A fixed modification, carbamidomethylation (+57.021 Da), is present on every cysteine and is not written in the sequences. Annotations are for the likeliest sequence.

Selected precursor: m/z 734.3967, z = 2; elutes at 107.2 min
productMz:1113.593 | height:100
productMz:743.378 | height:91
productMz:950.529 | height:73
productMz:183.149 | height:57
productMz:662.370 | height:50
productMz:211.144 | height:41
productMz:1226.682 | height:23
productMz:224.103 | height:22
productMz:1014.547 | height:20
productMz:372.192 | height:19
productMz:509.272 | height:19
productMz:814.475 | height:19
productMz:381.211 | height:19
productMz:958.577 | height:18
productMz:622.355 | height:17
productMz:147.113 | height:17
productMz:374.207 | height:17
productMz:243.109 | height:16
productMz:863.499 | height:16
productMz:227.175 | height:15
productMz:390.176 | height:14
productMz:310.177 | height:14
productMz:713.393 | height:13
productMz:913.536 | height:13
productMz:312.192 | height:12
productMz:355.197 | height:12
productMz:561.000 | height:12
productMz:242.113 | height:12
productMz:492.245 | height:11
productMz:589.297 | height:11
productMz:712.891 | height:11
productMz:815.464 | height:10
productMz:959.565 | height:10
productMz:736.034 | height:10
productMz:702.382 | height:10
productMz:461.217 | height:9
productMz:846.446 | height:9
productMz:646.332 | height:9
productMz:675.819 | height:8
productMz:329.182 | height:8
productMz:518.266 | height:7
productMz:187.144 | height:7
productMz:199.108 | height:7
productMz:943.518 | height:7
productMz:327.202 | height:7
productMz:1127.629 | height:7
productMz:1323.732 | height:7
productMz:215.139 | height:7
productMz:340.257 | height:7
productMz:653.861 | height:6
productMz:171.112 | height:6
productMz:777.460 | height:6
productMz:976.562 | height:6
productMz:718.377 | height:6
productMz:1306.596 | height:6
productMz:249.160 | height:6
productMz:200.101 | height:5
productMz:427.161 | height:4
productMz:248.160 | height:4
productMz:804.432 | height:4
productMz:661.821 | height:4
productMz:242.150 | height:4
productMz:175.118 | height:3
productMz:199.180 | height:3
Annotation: 147.113 -> y1 +K; 310.177 -> y2 +Y; 381.211 -> y3 +A; 509.272 -> y4 +Q; 622.355 -> y5 +L; 863.499 -> y7 +QL; 950.529 -> y8 +S; 1113.593 -> y9 +Y; 1226.682 -> y10 +L; 1323.732 -> y11 +P; 662.370 -> y11²⁺; 242.113 -> b2 +(carb)-TP; 355.197 -> b3 +L; 518.266 -> b4 +Y; 492.245 -> y4-NH3; 653.861 -> y11-NH3²⁺; 224.103 -> b2-H2O; 327.202 -> a3; 183.149 -> int. PL-CO; 199.180 -> int. LL-CO; 211.144 -> int. PL; 227.175 -> int. LL; 242.150 -> int. QL; 329.182 -> int. SQL; 374.207 -> int. PLY; 589.297 -> int. PLYSQ; 702.382 -> int. PLYSQL
Match: (carb)-TPLYSQLLQAYK
Confidence: 0.99
Modified residues: carbamylation on the N-terminus
Calculated monoisotopic mass: 1466.7769 Da
Precursor mass error: +1.3 ppm
Backbone bonds with an ion: 10 of 11
Neutral mass: 1466.779 Da

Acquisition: The sample comes from Homo sapiens. The sample: strain: NB4; material: cells; medium: RPMI-1640; method: label-free nanoLC-MS/MS, Q Exactive, Top10 HCD. Protease for the digest: trypsin. Peptide fragmentation: HCD.